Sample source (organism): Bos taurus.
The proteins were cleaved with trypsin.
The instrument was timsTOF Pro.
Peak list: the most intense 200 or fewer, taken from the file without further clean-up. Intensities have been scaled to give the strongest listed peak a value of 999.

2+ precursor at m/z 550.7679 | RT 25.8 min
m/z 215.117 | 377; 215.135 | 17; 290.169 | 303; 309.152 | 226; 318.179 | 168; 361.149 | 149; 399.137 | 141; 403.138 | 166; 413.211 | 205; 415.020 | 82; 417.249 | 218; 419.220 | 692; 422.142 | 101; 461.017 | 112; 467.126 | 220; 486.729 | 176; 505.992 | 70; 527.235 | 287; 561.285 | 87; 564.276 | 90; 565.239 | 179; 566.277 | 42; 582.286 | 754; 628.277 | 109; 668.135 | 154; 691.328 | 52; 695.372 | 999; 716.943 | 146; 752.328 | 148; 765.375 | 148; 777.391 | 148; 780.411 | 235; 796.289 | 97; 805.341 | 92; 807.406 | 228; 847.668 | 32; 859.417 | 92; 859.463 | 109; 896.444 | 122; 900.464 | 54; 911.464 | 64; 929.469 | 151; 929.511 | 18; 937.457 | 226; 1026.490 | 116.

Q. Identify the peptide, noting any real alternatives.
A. GNSFLYTNGK
Confidence in the match: 0.99

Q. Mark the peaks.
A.
  318.179 y3+
  419.220 y4+
  582.286 y5+
  695.372 y6+
  929.469 y8+
  564.276 y5-H2O+
  413.211 y7-NH3++
  911.464 y8-H2O+
  1026.490 y9-NH3+